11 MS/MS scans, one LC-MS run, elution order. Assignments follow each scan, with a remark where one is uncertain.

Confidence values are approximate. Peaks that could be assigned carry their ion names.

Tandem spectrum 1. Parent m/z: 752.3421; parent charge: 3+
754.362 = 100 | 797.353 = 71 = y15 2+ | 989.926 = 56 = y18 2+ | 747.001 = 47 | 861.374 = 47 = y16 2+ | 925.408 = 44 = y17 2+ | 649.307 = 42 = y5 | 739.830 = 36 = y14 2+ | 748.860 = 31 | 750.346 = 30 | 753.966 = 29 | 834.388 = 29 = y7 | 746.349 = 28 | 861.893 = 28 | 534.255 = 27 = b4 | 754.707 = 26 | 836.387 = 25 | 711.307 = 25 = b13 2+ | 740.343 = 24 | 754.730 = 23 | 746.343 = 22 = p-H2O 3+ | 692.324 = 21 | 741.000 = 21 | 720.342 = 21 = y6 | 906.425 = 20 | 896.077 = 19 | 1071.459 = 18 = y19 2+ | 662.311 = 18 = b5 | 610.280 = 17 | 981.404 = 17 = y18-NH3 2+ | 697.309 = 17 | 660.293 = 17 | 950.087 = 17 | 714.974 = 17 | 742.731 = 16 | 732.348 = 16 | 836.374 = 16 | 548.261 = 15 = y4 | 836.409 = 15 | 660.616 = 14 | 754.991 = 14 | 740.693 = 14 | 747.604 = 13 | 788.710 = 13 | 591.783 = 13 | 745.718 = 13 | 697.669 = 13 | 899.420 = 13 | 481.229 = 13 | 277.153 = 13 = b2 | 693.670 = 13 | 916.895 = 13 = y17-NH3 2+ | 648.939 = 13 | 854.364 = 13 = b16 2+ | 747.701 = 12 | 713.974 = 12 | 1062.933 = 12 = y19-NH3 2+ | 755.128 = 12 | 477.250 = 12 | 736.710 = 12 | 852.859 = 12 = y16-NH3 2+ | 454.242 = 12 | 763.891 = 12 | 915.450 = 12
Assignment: LYEQQN(+0.98)GSADKDANATMQNR
Estimated confidence: 99%
Chemical formula: C90H143N29O37S | Cleavages seen: 10 of 19 | Observed mass: 2254.004 Da

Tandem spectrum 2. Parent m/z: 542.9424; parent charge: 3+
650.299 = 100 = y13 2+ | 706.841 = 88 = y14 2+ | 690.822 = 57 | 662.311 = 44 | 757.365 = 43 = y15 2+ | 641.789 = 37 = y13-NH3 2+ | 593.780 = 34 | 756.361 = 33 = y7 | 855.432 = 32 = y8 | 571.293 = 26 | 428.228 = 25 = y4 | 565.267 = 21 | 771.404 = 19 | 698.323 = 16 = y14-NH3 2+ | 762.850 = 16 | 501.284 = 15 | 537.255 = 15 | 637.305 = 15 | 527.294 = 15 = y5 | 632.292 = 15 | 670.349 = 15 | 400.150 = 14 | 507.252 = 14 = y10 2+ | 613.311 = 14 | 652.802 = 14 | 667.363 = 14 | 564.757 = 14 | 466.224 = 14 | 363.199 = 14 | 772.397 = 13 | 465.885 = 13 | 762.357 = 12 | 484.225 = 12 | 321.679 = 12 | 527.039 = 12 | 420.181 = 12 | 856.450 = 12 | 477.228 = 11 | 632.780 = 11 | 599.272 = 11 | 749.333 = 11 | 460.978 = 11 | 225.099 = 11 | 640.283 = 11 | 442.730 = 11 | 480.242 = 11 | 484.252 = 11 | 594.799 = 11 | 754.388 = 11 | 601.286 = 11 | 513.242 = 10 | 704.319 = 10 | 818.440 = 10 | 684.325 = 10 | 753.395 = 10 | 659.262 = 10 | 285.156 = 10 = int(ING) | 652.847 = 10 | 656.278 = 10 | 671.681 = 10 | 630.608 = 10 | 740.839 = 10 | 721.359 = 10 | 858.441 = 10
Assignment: LTINGN(+0.98)GTVDNVSHGK
Estimated confidence: 75%
Competing matches: LTIN(+0.98)GNGTVDNVSHGK, 25%
Observed mass: 1625.805 Da

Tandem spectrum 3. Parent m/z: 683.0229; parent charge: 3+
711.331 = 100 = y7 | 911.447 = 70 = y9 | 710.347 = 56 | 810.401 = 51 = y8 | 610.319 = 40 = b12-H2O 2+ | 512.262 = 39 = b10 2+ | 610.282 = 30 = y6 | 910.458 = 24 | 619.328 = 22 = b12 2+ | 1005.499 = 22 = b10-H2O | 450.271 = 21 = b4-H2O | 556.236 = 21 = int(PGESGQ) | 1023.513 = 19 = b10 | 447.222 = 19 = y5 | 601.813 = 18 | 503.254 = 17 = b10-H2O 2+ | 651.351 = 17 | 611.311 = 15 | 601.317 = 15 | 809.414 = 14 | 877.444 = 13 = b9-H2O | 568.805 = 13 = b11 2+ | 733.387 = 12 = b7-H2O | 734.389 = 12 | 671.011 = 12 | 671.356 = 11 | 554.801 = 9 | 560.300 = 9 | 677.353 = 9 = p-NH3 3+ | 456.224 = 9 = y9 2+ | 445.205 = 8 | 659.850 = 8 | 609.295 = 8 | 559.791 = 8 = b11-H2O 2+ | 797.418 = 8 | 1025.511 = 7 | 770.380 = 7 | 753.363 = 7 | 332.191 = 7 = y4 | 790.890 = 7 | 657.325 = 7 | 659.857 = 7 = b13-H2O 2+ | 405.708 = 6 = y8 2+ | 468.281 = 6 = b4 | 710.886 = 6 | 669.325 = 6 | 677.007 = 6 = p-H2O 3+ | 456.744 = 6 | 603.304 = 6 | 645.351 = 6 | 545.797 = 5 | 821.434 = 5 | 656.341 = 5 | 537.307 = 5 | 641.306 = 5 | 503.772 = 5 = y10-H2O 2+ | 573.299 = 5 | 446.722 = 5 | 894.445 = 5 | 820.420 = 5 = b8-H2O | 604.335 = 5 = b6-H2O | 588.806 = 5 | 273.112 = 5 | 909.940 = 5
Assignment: EPIKPGESGQITVTYN(+0.98)GAGK
Estimated confidence: 90%
Chemical formula: C89H143N23O32 | Cleavages seen: 8 of 19 | Observed mass: 2046.047 Da

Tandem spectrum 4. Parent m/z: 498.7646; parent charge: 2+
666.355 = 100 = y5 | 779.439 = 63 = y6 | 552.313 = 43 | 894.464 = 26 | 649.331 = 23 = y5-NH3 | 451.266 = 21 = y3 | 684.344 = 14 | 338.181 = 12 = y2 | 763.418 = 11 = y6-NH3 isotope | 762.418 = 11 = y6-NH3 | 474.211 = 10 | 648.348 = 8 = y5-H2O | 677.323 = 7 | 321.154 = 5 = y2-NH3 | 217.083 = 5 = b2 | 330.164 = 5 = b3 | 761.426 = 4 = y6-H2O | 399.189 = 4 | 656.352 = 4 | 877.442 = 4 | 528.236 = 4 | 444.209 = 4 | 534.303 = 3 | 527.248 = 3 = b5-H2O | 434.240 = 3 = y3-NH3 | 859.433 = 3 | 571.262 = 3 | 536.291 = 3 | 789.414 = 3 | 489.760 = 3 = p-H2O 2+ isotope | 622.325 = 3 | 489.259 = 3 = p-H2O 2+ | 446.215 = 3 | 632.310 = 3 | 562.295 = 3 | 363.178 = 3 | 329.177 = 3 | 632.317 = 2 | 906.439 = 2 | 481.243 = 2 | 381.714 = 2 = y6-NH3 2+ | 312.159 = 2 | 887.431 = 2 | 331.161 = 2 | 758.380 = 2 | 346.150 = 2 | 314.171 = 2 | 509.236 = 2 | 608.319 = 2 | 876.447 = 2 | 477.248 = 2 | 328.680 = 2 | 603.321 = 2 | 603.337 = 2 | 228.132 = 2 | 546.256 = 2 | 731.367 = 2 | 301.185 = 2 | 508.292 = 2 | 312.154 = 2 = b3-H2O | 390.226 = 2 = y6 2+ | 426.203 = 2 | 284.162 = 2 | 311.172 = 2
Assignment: DTLQSIYR picked at isotope +1
Estimated confidence: 90%
Chemical formula: C43H70N12O15 | Cleavages seen: 4 of 7 | Observed mass: 995.515 Da (M+1 peak)

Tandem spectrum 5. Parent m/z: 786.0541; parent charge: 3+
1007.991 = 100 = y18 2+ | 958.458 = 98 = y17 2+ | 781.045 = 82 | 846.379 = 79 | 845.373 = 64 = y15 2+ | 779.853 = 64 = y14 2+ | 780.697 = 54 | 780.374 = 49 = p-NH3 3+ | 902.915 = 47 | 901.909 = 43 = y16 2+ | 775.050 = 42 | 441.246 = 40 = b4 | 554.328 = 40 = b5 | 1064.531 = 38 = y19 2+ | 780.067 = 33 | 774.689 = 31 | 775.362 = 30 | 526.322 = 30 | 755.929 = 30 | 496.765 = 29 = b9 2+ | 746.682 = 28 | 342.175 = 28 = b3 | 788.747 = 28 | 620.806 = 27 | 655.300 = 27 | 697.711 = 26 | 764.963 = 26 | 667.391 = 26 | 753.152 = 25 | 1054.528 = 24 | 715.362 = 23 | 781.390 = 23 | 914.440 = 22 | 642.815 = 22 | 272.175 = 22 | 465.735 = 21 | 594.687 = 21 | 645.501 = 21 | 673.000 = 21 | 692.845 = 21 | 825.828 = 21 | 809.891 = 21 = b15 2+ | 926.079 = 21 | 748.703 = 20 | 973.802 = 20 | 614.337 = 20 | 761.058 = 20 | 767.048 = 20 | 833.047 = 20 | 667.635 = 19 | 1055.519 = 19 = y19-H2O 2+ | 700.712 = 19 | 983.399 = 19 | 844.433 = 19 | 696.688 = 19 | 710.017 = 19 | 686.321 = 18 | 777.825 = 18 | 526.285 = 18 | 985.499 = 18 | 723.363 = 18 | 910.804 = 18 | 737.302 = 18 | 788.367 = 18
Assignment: NNIVLLMGHGNPDENYNAN(+0.98)KK
Estimated confidence: 20%
Competing matches: NNIVLLMGHGNPDENYN(+0.98)ANKK, 15%; NNIVLLMGHGNPDEN(+0.98)YNANKK, 10%; NNIVLLMGHGN(+0.98)PDENYNANKK, 5%; other, 50%
Observed mass: 2355.140 Da

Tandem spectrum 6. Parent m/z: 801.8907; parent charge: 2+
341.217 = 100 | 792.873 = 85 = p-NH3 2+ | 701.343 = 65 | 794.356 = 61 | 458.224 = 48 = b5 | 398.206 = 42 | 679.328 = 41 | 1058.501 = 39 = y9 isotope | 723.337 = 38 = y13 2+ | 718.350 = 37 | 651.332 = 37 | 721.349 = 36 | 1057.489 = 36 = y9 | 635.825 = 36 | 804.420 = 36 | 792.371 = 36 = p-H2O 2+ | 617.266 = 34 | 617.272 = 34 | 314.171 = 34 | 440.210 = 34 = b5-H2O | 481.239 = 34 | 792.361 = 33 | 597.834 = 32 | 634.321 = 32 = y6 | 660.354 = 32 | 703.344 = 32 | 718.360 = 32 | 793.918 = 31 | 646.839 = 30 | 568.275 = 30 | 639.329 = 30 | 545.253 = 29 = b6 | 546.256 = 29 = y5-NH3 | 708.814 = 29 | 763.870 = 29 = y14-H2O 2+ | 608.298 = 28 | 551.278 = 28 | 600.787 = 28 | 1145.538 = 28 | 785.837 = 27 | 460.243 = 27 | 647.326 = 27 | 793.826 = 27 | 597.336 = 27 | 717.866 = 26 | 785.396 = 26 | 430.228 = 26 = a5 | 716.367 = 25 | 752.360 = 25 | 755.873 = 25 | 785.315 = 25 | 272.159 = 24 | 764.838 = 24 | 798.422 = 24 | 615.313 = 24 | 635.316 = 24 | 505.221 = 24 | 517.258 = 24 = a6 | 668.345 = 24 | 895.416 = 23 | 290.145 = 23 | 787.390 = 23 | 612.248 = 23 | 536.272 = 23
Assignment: GVTAESPYYAGMEVK picked at isotope +1
Estimated confidence: 45%
Competing matches: other, 55%
Observed mass: 1601.767 Da (M+1 peak)

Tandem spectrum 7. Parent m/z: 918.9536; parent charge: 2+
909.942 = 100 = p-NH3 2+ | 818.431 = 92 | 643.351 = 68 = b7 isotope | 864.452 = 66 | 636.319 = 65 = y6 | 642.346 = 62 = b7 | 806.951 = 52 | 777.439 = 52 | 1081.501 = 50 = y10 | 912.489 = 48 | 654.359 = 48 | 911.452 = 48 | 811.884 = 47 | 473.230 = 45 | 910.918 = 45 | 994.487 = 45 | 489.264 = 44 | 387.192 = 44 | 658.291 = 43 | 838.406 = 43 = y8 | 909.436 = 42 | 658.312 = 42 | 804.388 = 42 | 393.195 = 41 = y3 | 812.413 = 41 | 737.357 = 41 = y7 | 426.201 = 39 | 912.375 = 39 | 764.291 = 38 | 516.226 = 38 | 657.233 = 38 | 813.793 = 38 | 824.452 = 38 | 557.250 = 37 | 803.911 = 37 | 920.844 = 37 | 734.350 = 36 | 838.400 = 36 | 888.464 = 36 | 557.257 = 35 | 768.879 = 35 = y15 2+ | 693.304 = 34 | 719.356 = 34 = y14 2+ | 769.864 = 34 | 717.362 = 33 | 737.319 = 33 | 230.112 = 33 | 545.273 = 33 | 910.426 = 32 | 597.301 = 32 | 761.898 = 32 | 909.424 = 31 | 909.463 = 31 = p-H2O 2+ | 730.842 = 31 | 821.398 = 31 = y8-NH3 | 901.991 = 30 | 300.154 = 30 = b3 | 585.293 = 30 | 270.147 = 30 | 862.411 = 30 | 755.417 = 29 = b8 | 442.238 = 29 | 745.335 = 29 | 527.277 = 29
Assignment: IDAVSGVIDQTTGSVSMR picked at isotope +1
Estimated confidence: 65%
Competing matches: other, 35%
Observed mass: 1835.893 Da (M+1 peak)

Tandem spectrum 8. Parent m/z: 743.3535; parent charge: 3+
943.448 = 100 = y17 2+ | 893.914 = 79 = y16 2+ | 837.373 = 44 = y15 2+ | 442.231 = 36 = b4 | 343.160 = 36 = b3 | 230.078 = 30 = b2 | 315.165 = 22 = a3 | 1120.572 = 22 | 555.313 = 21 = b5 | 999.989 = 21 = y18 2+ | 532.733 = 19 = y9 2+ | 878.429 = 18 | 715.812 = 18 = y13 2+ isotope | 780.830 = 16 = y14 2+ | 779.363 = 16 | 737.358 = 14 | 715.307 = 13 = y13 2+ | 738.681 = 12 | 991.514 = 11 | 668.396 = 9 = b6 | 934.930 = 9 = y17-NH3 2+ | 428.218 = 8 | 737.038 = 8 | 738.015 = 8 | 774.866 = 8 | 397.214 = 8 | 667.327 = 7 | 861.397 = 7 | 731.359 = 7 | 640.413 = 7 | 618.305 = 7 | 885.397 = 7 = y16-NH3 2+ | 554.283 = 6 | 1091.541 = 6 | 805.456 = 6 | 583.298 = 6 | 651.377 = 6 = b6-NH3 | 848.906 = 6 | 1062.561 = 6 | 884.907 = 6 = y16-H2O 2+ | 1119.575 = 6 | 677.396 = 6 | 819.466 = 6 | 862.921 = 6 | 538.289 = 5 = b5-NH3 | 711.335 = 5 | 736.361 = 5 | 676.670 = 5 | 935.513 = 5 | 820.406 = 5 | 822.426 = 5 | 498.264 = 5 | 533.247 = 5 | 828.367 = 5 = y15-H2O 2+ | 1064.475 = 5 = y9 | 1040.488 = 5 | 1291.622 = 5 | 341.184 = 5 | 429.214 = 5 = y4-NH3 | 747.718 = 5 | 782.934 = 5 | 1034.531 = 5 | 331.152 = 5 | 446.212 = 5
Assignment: NN(+0.98)IVLLMGHGNPDENYNANK
Estimated confidence: 55%
Competing matches: N(+0.98)NIVLLMGHGNPDENYNANK, 35%
Observed mass: 2227.039 Da

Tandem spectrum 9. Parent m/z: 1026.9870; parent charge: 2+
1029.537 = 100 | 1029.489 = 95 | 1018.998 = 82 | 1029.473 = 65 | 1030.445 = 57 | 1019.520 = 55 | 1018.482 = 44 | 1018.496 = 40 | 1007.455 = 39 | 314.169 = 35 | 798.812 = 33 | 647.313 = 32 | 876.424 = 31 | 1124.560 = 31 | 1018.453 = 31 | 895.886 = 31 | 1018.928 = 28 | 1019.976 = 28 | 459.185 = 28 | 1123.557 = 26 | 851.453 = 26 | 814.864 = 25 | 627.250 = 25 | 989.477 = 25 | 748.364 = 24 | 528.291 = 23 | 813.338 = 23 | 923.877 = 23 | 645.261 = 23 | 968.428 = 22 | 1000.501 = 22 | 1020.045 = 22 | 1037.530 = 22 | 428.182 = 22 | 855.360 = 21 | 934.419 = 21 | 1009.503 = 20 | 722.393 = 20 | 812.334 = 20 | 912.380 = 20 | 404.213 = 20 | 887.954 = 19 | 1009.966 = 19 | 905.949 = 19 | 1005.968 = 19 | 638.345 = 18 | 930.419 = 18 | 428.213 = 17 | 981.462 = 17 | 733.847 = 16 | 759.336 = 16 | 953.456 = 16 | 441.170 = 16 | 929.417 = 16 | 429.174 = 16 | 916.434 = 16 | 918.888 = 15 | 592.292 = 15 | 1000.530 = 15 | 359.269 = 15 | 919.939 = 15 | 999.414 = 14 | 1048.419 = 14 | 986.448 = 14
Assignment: no reliable match
Observed mass: 2051.959 Da

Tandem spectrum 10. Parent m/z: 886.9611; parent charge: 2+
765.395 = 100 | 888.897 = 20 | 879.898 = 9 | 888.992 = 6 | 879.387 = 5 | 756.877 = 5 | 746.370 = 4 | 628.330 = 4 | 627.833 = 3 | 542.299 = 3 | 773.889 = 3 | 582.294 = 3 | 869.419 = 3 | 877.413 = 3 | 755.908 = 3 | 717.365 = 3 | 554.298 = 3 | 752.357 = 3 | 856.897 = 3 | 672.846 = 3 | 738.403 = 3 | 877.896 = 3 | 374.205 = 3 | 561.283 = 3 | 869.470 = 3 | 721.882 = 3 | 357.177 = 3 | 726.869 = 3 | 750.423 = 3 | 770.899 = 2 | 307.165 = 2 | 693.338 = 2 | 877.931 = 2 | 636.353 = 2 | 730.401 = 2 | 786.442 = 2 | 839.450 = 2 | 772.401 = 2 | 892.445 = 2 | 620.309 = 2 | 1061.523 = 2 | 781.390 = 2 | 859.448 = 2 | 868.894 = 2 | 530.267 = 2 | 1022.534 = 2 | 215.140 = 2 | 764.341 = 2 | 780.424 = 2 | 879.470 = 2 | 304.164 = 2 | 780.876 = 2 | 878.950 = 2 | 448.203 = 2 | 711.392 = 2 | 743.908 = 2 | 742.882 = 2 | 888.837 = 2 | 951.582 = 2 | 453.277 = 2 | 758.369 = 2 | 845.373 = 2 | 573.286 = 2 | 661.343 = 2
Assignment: no peptide assigned
Observed mass: 1771.908 Da

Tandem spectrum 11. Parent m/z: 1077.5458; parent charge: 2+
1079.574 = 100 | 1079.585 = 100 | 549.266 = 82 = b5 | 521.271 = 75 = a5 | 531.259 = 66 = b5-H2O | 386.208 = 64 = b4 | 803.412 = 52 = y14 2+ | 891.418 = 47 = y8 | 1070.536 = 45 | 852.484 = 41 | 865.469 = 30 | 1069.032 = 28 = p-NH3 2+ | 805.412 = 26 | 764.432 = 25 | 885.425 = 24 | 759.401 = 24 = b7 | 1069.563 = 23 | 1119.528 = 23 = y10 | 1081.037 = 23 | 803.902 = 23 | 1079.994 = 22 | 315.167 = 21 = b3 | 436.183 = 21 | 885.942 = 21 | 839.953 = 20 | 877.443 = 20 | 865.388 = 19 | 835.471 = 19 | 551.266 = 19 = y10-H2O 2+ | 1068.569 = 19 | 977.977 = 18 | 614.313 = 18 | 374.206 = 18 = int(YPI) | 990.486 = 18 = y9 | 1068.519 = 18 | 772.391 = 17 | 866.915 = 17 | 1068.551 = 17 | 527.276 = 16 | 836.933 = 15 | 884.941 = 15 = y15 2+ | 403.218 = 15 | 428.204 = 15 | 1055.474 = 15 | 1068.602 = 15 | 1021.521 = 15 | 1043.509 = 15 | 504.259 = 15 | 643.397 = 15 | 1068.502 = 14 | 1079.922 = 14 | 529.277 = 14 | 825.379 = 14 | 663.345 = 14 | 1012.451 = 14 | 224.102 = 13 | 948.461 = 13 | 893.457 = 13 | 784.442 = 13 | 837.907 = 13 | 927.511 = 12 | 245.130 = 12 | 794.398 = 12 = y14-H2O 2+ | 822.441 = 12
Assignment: SLNAYPIYIEVNN(+0.98)GTDLTR
Estimated confidence: 60%
Competing matches: SLNAYPIYIEVN(+0.98)NGTDLTR, 10%; other, 30%
Observed mass: 2153.077 Da

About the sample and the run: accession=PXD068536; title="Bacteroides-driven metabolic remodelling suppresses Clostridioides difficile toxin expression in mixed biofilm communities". The sample was taken from Phocaeicola dorei CL02T00C15. Biofilms in SAB+ medium under anaerobic conditions; tryptic digestion; label-free nanoLC (C18 PepSep) coupled to timsTOF Pro in DDA-PASEF mode. Experimental condition: strain: CL02T00C15; medium: SAB+ broth. Proteolysis: trypsin. MS used: timsTOF Pro.